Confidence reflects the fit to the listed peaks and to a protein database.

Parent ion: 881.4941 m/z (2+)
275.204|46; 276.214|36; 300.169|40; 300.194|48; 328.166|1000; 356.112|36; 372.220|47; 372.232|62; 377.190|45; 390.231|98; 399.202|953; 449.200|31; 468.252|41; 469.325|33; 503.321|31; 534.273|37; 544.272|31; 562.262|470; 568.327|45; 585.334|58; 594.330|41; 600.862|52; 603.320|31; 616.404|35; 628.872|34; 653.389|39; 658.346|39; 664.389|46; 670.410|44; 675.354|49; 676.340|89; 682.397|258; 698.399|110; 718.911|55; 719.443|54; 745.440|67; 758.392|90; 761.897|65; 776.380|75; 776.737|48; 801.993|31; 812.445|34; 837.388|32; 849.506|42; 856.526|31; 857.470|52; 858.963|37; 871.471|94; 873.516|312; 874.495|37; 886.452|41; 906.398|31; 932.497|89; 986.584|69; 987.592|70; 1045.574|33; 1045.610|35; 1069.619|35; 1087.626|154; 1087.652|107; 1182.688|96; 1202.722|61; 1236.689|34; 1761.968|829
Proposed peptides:
  (+27.99)-LWAYLTIQELLSKR	0.90
Mods: formylation on the N-terminus | Formula: C83H132N20O22 | Calculated monoisotopic mass: 1760.9825 Da | Share of listed intensity explained: 54% | Bonds covered: 8 of 13 | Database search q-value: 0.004 | Observed mass: 1760.974 Da
Peaks accounted for: a2 = 300.169; b2 = 328.166; y3-H2O = 372.232; b3 = 399.202; y4 = 503.321; b4 = 562.262; y10++ = 600.862; y5 = 616.404; b5 = 675.354; y11++ = 682.397; b6-H2O = 758.392; b7-H2O = 871.471; y7 = 873.516; y8 = 986.584; y8 iso1 = 987.592; y9-H2O = 1069.619; y9 = 1087.652

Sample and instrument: The sample was digested using trypsin. Run on timsTOF Pro.